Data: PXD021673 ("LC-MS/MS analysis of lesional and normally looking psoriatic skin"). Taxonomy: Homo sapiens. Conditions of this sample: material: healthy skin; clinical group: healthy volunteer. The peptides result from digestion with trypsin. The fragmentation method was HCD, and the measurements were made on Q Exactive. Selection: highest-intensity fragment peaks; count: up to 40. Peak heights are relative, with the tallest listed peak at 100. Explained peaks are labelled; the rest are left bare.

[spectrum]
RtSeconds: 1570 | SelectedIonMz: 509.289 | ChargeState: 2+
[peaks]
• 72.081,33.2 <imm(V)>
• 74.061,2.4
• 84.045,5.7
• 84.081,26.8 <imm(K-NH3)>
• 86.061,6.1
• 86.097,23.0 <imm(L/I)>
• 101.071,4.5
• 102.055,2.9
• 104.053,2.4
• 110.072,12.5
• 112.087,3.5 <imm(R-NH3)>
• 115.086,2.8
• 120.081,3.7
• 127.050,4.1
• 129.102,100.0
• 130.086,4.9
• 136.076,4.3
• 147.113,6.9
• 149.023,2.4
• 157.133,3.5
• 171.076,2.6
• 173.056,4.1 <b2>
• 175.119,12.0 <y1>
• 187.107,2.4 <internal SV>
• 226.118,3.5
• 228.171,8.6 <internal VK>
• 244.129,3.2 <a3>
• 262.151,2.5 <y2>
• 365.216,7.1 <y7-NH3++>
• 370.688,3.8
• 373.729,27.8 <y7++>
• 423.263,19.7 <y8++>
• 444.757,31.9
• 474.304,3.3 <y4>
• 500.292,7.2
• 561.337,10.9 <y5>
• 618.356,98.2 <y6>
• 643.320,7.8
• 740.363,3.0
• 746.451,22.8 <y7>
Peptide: GDVKGSVLSR
Match confidence: firm
Mods: none; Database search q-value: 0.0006; Protein: Apolipoprotein B-100 (APOB, P04114); Location: 3498-3507; Stretches of unproven order: G1-D2, V7-L8